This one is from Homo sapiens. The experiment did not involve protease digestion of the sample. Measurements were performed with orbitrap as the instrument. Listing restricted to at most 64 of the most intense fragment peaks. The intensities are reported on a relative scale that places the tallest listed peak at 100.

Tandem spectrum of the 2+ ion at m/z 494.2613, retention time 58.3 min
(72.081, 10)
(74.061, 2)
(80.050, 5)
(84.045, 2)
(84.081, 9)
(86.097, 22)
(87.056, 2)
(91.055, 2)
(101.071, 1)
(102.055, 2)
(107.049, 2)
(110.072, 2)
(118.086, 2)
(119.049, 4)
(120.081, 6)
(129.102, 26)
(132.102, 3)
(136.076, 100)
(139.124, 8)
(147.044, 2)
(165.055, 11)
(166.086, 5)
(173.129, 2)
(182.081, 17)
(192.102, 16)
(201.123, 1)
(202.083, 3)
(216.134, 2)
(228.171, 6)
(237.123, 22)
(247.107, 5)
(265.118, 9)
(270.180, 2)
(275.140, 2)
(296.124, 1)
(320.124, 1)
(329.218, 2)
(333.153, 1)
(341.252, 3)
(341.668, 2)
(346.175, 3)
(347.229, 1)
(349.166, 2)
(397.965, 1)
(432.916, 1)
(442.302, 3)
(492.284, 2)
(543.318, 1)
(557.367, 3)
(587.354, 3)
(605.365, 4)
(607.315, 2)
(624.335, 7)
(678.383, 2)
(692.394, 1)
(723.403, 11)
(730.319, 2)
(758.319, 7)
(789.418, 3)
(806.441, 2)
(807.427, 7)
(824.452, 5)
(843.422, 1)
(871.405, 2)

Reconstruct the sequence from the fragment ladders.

The precursor ion at m/z 494.2613 carries charge 2+, so its neutral mass is 986.508 Da.

Beginning at water plus a proton (19.018), read the y ions from the C-terminus:
y1 182.081: +163.063 = Y
y2 296.124: +114.043 = N
y(n) 624.335: +328.211 = an open gap
y(n) 723.403: +99.068 = V
y(n) 824.452: +101.049 = T
What is left from the last y ion to MH+: 163.06 = Y

The b ions, taken from the N-terminus, build up from a proton (1.007):
b2 265.118: +264.111 = a gap, perhaps T + Y
b4 492.284: +227.166 = a gap, perhaps K + V
b5 605.365: +113.081 = L/I
b6 692.394: +87.029 = S
b7 806.441: +114.047 = N
Last b ion to whole peptide (MH+, less water): 163.06 = Y

Across the two ladders, b 492.284 to the complement of y 624.335: 128.10 = K

With a calculated mass of 986.507 Da, YTVKISNY is the matched peptide. The masses do not tell L from I, so that choice is not read from the ladders.

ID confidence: 99%
Ions assigned: y1 at 182.08, y2 at 296.12, y5 at 624.34, y6 at 723.40, y7 at 824.45, b2 at 265.12, b4 at 492.28, b5 at 605.37, b6 at 692.39, b7 at 806.44, y7-NH3 at 807.43, b2-H2O at 247.11, b3-H2O at 346.18, b5-H2O at 587.35, b7-NH3 at 789.42, a2 at 237.12, internal TV-CO at 173.13, internal TV at 201.12, internal SN at 202.08, internal VK at 228.17, internal TVK at 329.22, internal VKI at 341.25, internal TVKI at 442.30, Imm-V at 72.08, Imm-T at 74.06, Imm-K-NH3 at 84.08, Imm-L/I at 86.10, Imm-N at 87.06, Imm-Y at 136.08